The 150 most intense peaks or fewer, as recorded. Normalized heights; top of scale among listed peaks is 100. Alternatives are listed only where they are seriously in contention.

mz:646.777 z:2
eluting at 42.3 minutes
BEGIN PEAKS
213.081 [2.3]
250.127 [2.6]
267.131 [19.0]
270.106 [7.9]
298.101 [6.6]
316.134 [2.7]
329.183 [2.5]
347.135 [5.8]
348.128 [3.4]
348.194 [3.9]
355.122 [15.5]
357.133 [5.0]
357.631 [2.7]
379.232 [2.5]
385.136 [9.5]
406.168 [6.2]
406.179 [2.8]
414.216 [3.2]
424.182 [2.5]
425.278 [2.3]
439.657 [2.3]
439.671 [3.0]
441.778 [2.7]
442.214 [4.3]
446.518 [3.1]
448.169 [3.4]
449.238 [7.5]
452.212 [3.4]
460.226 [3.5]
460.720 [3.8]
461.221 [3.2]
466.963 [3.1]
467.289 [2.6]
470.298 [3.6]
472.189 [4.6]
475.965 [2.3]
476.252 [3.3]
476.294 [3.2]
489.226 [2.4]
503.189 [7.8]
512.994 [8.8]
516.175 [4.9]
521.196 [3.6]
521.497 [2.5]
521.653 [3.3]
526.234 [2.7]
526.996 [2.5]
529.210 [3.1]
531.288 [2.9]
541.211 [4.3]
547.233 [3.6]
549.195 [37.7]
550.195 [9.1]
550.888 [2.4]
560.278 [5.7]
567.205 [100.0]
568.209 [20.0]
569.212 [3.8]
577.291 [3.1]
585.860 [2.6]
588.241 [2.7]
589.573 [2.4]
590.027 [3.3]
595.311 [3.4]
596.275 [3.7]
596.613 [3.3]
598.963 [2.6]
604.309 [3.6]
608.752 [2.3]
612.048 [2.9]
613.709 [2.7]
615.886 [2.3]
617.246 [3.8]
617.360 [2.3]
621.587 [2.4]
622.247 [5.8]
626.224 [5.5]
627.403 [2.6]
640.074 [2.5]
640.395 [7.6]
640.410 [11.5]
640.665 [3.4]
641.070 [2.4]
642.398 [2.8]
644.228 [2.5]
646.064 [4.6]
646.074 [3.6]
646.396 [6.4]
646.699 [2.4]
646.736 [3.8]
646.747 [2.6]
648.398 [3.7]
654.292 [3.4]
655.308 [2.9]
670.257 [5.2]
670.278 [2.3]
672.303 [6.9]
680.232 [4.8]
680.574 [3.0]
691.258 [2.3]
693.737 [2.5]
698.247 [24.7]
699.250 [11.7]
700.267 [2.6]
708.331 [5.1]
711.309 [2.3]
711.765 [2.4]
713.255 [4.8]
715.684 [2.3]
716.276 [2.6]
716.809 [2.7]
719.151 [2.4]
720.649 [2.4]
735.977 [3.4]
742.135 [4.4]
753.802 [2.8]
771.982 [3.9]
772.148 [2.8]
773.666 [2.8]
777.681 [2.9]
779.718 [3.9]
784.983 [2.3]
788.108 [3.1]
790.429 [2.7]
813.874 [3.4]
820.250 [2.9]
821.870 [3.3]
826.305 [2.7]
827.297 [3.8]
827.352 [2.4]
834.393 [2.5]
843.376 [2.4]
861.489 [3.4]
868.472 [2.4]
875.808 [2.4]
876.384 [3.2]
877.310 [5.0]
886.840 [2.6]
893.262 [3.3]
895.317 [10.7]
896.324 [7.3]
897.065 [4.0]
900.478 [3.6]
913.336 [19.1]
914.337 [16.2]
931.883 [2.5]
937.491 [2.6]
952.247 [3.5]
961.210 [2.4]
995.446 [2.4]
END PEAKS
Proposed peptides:
1. (-17.03)-QADGPDMQSLFT: firm
Modifications: cyclisation to pyroglutamate on the N-terminus
Chemical formula: C55H81N13O21S
Explained intensity: 48%
Cleavages seen: 7 of 11
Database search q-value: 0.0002
Stretches of unproven order: Q1-D3, P5-D6, F11-T12
Fragment ions:
  567.205 b6
  549.195 b6-18
  698.247 b7
  568.209 b6+i
  913.336 b9
  267.131 y2
  914.337 b9+i
  355.122 b4
  699.250 b7+i
  895.317 b9-18
  385.136 internal-DGPD
  550.195 b6-18+i
  270.106 a3
  449.238 y4-18
  896.324 b9-18+i
  672.303 internal-PDMQSL
  298.101 b3
  708.331 y6-18
  680.232 b7-18
  472.189 internal-PDMQ
  348.194 internal-SLF
  569.212 b6+2i
  460.226 internal-MQSL
  595.311 y5
  476.252 internal-QSLF
  577.291 y5-18
  826.305 b8
  329.183 internal-QSL
  995.446 y9

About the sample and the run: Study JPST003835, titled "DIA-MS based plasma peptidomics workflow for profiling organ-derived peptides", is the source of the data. Origin (species): Mus musculus. Experimental condition: material: kidney; extract: endogenous peptide extract. The peptides went into the measurement without being digested by a protease. Run on timsTOF HT.